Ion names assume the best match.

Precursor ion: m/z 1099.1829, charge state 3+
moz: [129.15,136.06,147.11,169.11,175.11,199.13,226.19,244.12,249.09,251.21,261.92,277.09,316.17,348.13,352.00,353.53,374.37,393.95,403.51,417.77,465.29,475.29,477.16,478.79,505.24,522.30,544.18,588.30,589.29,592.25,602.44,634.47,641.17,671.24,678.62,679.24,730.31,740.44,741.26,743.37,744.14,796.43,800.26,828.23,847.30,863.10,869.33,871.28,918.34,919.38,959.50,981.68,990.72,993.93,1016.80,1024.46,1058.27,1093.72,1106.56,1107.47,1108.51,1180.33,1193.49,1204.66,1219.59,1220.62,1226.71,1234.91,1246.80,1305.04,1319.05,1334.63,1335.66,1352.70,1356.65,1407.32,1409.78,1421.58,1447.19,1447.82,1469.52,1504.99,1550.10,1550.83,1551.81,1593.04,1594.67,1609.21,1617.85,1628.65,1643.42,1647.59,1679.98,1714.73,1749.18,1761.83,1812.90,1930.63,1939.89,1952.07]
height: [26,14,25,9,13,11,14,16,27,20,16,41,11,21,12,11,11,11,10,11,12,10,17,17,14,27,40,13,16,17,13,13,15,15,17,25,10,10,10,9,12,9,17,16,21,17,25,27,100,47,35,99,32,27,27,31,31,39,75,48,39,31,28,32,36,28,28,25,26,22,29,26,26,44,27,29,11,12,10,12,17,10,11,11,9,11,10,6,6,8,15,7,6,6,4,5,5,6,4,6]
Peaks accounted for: 175.11 = y1; 522.30 = y4; 261.92 = y4++; 918.34 = y8; 1106.56 = y10; 1219.59 = y11; 1356.65 = y12; 1679.98 = y15; 981.68 = y19++; 1234.91 = y23++; 1352.70 = y25++; 277.09 = b2; 348.13 = b3; 477.16 = b4; 592.25 = b5; 828.23 = b7; 1939.89 = b18; 505.24 = y4-NH3; 671.24 = b6-H2O; 249.09 = a2; 136.06 = Imm-Y; 919.38 = y8 M+1; 1107.47 = y10 M+1; 1220.62 = y11 M+1
Best hit: IYAEDPDNNFMPGAGPLLHLSTPPSDVFTR with an aluminium ion in place of three protons (+23.958 Da) (unlocalised), probability 0.90

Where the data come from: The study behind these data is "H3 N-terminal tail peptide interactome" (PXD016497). The sample analysed here came from Xenopus laevis. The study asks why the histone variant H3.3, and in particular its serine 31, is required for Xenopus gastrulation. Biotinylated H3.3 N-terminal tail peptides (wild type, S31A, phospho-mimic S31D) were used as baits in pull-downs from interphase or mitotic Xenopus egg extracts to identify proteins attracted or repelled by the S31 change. Recorded for this sample: material: egg extract; extract: biotinylated H3.3 N-terminal tail peptide pull-down, streptavidin beads. Digestion protease: trypsin. Spectra were recorded on Orbitrap Fusion using HCD fragmentation. The fragment scans are low resolution (about ±0.5 m/z).